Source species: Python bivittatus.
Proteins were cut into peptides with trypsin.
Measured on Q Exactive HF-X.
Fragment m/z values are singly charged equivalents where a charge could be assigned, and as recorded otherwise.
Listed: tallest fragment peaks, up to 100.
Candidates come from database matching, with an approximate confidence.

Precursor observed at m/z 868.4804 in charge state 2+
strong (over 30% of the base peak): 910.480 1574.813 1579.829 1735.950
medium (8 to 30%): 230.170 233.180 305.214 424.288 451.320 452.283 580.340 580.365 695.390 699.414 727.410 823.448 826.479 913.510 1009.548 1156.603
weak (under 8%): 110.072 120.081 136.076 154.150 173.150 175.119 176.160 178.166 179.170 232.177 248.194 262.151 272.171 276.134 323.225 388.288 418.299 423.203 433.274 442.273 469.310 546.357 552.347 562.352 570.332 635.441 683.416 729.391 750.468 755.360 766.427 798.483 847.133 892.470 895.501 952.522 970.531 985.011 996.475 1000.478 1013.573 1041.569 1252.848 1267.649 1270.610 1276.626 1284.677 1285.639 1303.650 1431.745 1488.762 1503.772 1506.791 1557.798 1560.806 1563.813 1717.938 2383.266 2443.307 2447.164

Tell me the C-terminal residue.
Lysine [K].

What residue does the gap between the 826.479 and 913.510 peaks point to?
Observed difference: 87.031. Matching residue: serine (S). Residue mass: 87.032.

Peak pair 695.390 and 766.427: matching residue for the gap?
The spacing comes out at 71.037. That corresponds to alanine (A), residue mass 71.037.

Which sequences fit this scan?
  [TMTpro]-FQFVSGADEK[TMTpro] - very strong

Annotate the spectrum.
ion	m/z
Imm-F	120.081
internal QF	276.134
cleaved tag	305.214
a1+	424.288
y1+	451.320
b1+	452.283
a2+	552.347
y2-H2O+	562.352
b2+	580.340
y2+	580.365
y3+	695.390
a3+	699.414
b3+	727.410
y4+	766.427
a4+	798.483
y5+	823.448
b4+	826.479
y6-H2O+	892.470
b5-H2O+	895.501
y6+	910.480
b5+	913.510
b6-H2O+	952.522
b6+	970.531
y7+	1009.548
a7+	1013.573
b7+	1041.569
b8+	1156.603
y9+	1284.677
b9+	1285.639
precursor+	1735.950

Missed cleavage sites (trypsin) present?
No missed sites.

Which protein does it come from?
Elongator complex protein 2 (ELP2, A0A9F5IJW4), residues 449 to 458.

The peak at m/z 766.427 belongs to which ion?
The peak at m/z 766.427 is y4+: the last 4 residues (ADEK), charge 1+.

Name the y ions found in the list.
y1, y2, y3, y4, y5, y6, y7 and y9.